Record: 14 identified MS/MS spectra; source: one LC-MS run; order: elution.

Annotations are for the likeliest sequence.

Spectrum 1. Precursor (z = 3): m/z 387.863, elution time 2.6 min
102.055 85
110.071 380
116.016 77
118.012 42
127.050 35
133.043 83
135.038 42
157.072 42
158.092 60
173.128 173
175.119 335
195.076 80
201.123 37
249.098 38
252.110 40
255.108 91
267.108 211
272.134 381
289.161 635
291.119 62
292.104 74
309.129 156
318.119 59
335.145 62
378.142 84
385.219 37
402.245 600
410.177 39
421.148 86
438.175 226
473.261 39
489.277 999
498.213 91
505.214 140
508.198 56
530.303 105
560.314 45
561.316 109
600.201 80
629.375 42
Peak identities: 175.119 [y1 +R] | 402.245 [y3 +NI] | 530.303 [y4 +Q] | 629.375 [y5 +V] | 267.108 [b2 +HE] | 158.092 [y1-NH3] | 385.219 [y3-NH3] | 249.098 [b2-H2O] | 378.142 [b3-H2O] | 102.055 [immonium E] | 110.071 [immonium H]
Assignment: HEEHVQNIR
Chance of being right: 98%
Lower-ranked matches: none in contention
PTMs: none

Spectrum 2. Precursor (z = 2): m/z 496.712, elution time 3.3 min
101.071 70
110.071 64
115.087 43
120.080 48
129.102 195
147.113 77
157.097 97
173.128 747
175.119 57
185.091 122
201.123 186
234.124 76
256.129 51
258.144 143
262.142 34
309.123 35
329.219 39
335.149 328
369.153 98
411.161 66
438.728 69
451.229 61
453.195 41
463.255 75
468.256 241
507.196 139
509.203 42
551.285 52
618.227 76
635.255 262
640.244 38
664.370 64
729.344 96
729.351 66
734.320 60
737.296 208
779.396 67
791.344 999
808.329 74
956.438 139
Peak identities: 147.113 [y1 +K] | 262.142 [y2 +D] | 509.203 [y4 +SC(+57.02)] | 640.244 [y5 +M] | 737.296 [y6 +P] | 369.153 [y6 2+] | 808.329 [y7 +A] | 453.195 [y8 2+ +P] | 185.091 [b2 +SP] | 256.129 [b3 +A] | 129.102 [y1-H2O] | 157.097 [a2]
Assignment: SPAPMSC(+57.02)DK
Chance of being right: 99%
Lower-ranked matches: none in contention
PTMs: carbamidomethylation on C7

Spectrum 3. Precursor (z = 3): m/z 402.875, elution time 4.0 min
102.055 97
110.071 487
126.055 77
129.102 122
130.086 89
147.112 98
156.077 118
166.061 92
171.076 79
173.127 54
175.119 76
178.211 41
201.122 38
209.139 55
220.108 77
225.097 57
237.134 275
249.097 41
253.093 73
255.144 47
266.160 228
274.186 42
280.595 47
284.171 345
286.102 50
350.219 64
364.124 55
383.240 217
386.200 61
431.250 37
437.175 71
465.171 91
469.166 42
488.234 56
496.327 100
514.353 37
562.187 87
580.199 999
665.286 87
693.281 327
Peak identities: 147.112 [y1 +K] | 284.171 [y2 +H] | 383.240 [y3 +V] | 496.327 [y4 +L] | 431.250 [y7 2+ +HDL] | 129.102 [y1-H2O] | 130.086 [y1-NH3] | 266.160 [y2-H2O] | 465.171 [b4-H2O] | 580.199 [b5-H2O] | 693.281 [b6-H2O] | 102.055 [a1] | 209.139 [int(VH-CO)] | 225.097 [int(HD-CO)] | 237.134 [int(VH)] | 253.093 [int(HD)] | 350.219 [int(LVH)] | 469.166 [int(SEHD)] | 110.071 [immonium H]
Assignment: ESEHDLLVHK
Chance of being right: 99%
Lower-ranked matches: none in contention
PTMs: none

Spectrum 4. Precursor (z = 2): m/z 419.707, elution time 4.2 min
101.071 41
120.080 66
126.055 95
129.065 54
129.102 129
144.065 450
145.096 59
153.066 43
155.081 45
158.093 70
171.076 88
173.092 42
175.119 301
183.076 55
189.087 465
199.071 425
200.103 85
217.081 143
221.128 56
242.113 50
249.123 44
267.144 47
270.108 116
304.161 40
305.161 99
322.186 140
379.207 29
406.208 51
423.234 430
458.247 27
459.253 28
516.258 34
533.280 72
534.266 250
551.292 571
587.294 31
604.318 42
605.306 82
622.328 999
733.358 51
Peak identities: 175.119 [y1 +R] | 322.186 [y2 +F] | 423.234 [y3 +T] | 551.292 [y4 +Q] | 622.328 [y5 +A] | 217.081 [b2 +DT] | 158.093 [y1-NH3] | 305.161 [y2-NH3] | 406.208 [y3-NH3] | 533.280 [y4-H2O] | 534.266 [y4-NH3] | 267.144 [y4-H2O 2+] | 604.318 [y5-H2O] | 605.306 [y5-NH3] | 199.071 [b2-H2O] | 270.108 [b3-H2O] | 189.087 [a2] | 145.096 [int(TA-CO)] | 155.081 [int(TA-H2O)] | 173.092 [int(TA)] | 200.103 [int(AQ)] | 221.128 [int(TF-CO)] | 249.123 [int(TF)] | 101.071 [immonium Q] | 120.080 [immonium F]
Assignment: DTAQTFR
Chance of being right: 99%
Lower-ranked matches: none in contention
PTMs: none

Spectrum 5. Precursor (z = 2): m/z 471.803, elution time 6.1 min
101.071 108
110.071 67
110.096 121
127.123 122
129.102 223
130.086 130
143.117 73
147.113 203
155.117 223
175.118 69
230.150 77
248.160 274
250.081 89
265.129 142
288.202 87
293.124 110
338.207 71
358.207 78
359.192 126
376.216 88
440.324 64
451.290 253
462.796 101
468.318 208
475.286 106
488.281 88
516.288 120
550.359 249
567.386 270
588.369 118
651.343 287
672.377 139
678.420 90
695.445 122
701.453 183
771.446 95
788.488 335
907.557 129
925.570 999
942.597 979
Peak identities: 147.113 [y1 +K] | 475.286 [y4 +QIS] | 588.369 [y5 +L] | 701.453 [y6 +L] | 468.318 [b4] | 129.102 [y1-H2O] | 130.086 [y1-NH3] | 338.207 [b3-NH3] | 451.290 [b4-NH3] | 101.071 [a1] | 440.324 [a4] | 462.796 [prec-H2O 2+] | 942.597 [prec]
Assignment: QLLLQISK
Chance of being right: 98%
Lower-ranked matches: none in contention
PTMs: none

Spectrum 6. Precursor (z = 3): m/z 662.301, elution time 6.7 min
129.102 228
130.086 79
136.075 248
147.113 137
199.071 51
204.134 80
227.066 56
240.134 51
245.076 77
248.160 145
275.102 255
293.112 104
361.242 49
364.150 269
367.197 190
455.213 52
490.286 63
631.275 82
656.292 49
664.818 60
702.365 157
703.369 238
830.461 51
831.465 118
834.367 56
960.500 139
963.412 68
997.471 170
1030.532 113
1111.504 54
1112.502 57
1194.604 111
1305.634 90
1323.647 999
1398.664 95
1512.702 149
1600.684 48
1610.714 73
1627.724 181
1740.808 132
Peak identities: 147.113 [y1 +K] | 204.134 [y2 +G] | 367.197 [y3 +Y] | 997.471 [y8] | 1112.502 [y9 +D] | 1398.664 [y12 +ASK] | 1512.702 [y13 +N] | 1627.724 [y14 +D] | 1740.808 [y15 +L] | 245.076 [b2 +ED] | 129.102 [y1-H2O] | 130.086 [y1-NH3] | 1610.714 [y14-NH3] | 227.066 [b2-H2O] | 1600.684 [b14-H2O] | 656.292 [prec-H2O 3+] | 136.075 [immonium Y]
Assignment: EDLDNASKDDRFPDYGK
Chance of being right: 99%
Lower-ranked matches: none in contention
PTMs: none

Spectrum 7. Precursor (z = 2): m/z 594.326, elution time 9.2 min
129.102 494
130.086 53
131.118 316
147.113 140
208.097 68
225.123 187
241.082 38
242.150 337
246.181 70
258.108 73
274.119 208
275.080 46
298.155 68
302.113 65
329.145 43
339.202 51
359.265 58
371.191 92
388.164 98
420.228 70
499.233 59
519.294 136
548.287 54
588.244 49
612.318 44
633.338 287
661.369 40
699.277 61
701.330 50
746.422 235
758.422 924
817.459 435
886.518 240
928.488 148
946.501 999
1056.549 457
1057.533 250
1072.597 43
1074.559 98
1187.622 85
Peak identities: 147.113 [y1 +K] | 246.181 [y2 +V] | 359.265 [y3 +L] | 519.294 [y4 +C(+57.02)] | 633.338 [y5 +N] | 746.422 [y6 +L] | 817.459 [y7 +A] | 946.501 [y8 +E] | 1074.559 [y9 +Q] | 242.150 [b2 +IQ] | 371.191 [b3 +E] | 129.102 [y1-H2O] | 130.086 [y1-NH3] | 928.488 [y8-H2O] | 1056.549 [y9-H2O] | 1057.533 [y9-NH3] | 225.123 [b2-NH3] | 258.108 [int(QE)] | 275.080 [int(NC(+57.02))] | 329.145 [int(QEA)] | 388.164 [int(LNC(+57.02))]
Assignment: IQEALNC(+57.02)LVK
Chance of being right: 99%
Lower-ranked matches: none in contention
PTMs: carbamidomethylation on C7

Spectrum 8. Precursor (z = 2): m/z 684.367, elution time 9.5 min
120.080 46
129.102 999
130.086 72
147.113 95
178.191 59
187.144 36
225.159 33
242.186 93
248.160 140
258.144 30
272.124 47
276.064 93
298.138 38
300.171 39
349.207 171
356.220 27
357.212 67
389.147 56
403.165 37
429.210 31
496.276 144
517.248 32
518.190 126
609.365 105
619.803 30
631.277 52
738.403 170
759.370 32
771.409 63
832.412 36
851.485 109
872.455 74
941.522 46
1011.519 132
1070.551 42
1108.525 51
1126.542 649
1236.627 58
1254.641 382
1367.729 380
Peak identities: 147.113 [y1 +K] | 248.160 [y2 +T] | 349.207 [y3 +T] | 496.276 [y4 +F] | 609.365 [y5 +L] | 738.403 [y6 +E] | 851.485 [y7 +I] | 1011.519 [y8 +C(+57.02)] | 1126.542 [y9 +D] | 1254.641 [y10 +K] | 242.186 [b2 +LK] | 357.212 [b3 +D] | 517.248 [b4 +C(+57.02)] | 759.370 [b6 +IE] | 872.455 [b7 +L] | 129.102 [y1-H2O] | 130.086 [y1-NH3] | 1108.525 [y9-H2O] | 1236.627 [y10-H2O] | 225.159 [b2-NH3] | 1367.729 [prec] | 276.064 [int(DC(+57.02))] | 356.220 [int(IEL)] | 389.147 [int(DC(+57.02)I)] | 403.165 [int(C(+57.02)IE)] | 518.190 [int(DC(+57.02)IE)] | 120.080 [immonium F]
Assignment: LKDC(+57.02)IELFTTK
Chance of being right: 99%
Lower-ranked matches: none in contention
PTMs: carbamidomethylation on C4

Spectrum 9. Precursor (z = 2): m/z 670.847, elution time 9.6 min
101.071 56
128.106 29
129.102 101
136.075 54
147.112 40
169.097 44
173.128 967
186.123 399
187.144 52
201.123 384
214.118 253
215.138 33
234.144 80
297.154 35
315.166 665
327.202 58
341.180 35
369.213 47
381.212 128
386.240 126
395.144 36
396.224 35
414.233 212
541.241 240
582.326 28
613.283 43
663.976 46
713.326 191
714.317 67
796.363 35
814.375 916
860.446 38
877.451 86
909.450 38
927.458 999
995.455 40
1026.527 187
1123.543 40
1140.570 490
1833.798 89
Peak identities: 147.112 [y1 +K] | 234.144 [y2 +S] | 381.212 [y3 +F] | 541.241 [y4 +C(+57.02)] | 713.326 [y6 +TA] | 814.375 [y7 +T] | 927.458 [y8 +I] | 1026.527 [y9 +V] | 1140.570 [y10 +N] | 201.123 [b2 +TV] | 315.166 [b3 +N] | 414.233 [b4 +V] | 129.102 [y1-H2O] | 796.363 [y7-H2O] | 909.450 [y8-H2O] | 1123.543 [y10-NH3] | 297.154 [b3-H2O] | 396.224 [b4-H2O] | 173.128 [a2] | 386.240 [a4] | 186.123 [int(VN-CO)] | 187.144 [int(IT-CO)] | 214.118 [int(VN)] | 215.138 [int(IT)] | 327.202 [int(NVI)]
Assignment: TVNVITTAC(+57.02)FSK
Chance of being right: 99%
Lower-ranked matches: none in contention
PTMs: carbamidomethylation on C9

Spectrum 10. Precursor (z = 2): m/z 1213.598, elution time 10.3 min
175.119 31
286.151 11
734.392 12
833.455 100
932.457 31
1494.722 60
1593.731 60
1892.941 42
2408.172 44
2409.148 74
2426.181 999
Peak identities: 175.119 [y1 +R] | 734.392 [y6] | 833.455 [y7 +V] | 1494.722 [y13] | 1892.941 [y16 +QNR] | 932.457 [b7] | 1593.731 [b13] | 286.151 [y2-NH3] | 2426.181 [prec]
Assignment: YLQEQNRPYSAQDVFGNLQR
Chance of being right: 90%
Lower-ranked matches: none in contention
PTMs: none

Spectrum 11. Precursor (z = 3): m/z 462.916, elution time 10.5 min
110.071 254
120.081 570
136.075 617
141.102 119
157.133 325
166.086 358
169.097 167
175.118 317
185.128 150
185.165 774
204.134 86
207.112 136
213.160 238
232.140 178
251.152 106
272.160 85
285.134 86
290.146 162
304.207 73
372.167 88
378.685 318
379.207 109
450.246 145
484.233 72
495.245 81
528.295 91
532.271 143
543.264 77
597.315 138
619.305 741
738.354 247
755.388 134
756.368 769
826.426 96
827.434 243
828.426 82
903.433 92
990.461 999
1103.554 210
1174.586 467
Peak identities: 175.118 [y1 +R] | 290.146 [y2 +D] | 532.271 [y4 +LE] | 619.305 [y5 +S] | 756.368 [y6 +H] | 378.685 [y6 2+] | 903.433 [y7 +F] | 990.461 [y8 +S] | 1103.554 [y9 +L] | 1174.586 [y10 +A] | 213.160 [b2 +LV] | 738.354 [y6-H2O] | 543.264 [y9-H2O 2+] | 185.165 [a2] | 157.133 [int(AL-CO)] | 185.128 [int(AL)] | 272.160 [int(ALS)] | 285.134 [int(FH)] | 372.167 [int(SFH)] | 110.071 [immonium H] | 120.081 [immonium F]
Assignment: LVALSFHSLEDR
Chance of being right: 99%
Lower-ranked matches: none in contention
PTMs: none

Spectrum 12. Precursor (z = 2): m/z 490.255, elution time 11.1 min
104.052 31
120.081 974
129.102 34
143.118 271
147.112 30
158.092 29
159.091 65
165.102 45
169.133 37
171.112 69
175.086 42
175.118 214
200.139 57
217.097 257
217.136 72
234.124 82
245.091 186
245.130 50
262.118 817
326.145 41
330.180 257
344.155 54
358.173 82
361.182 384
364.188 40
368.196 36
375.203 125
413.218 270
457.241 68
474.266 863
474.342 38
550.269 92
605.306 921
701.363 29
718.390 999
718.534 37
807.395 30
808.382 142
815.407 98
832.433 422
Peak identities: 175.118 [y1 +R] | 361.182 [y3 +GE] | 474.266 [y4 +L] | 605.306 [y5 +M] | 718.390 [y6 +L] | 832.433 [y7 +N] | 262.118 [b2 +FN] | 375.203 [b3 +L] | 158.092 [y1-NH3] | 344.155 [y3-NH3] | 457.241 [y4-NH3] | 701.363 [y6-NH3] | 815.407 [y7-NH3] | 245.091 [b2-NH3] | 358.173 [b3-NH3] | 234.124 [a2] | 143.118 [int(LG-CO)] | 171.112 [int(LG)] | 217.136 [int(LM-CO)] | 245.130 [int(LM)] | 104.052 [immonium M] | 120.081 [immonium F]
Assignment: FNLMLGER
Chance of being right: 99%
Lower-ranked matches: none in contention
PTMs: none

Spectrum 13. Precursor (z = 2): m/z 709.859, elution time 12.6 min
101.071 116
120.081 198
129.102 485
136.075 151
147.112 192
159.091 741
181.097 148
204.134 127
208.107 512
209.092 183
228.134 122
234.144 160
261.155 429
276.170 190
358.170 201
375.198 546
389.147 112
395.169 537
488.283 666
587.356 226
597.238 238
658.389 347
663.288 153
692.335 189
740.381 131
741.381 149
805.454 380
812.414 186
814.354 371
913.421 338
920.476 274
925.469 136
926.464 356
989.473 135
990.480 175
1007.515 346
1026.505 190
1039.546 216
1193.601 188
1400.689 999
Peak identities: 147.112 [y1 +K] | 204.134 [y2 +G] | 261.155 [y3 +G] | 375.198 [y4 +N] | 488.283 [y5 +L] | 587.356 [y6 +V] | 658.389 [y7 +A] | 805.454 [y8 +F] | 920.476 [y9 +D] | 1007.515 [y10 +S] | 1193.601 [y11 +W] | 129.102 [y1-H2O] | 358.170 [y4-NH3] | 990.480 [y10-NH3] | 208.107 [b2-H2O] | 209.092 [b2-NH3] | 395.169 [b3-NH3] | 597.238 [b5-NH3] | 814.354 [b7-H2O] | 913.421 [b8-H2O] | 1026.505 [b9-H2O] | 101.071 [a1] | 228.134 [int(LN)] | 389.147 [int(WSD)] | 120.081 [immonium F] | 159.091 [immonium W]
Assignment: QPWSDFAVLNGGK
Chance of being right: 99%
Lower-ranked matches: none in contention
PTMs: none

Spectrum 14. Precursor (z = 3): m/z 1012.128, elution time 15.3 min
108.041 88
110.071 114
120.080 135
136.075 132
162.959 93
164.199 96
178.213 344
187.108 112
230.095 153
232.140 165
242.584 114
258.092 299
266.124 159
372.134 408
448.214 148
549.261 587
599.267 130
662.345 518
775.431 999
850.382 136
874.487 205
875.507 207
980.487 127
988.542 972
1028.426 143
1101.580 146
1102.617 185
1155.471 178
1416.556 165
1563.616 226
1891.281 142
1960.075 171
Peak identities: 232.140 [y2 +GR] | 448.214 [y4 +SE] | 549.261 [y5 +T] | 662.345 [y6 +I] | 775.431 [y7 +L] | 988.542 [y9 +NV] | 1155.471 [b9] | 187.108 [a2] | 230.095 [int(PC(+57.02)-CO)] | 258.092 [int(PC(+57.02))] | 266.124 [int(HQ)] | 372.134 [int(PC(+57.02)N)] | 110.071 [immonium H] | 120.080 [immonium F] | 136.075 [immonium Y]
Assignment: VDYDFSYHQMEFPC(+57.02)NINVLITSEGR
Chance of being right: 90%
Lower-ranked matches: none in contention
PTMs: carbamidomethylation on C14

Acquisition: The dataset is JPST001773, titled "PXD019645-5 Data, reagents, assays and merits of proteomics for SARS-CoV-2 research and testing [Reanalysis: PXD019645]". For digestion, trypsin was used. Data were collected on Orbitrap Fusion Lumos.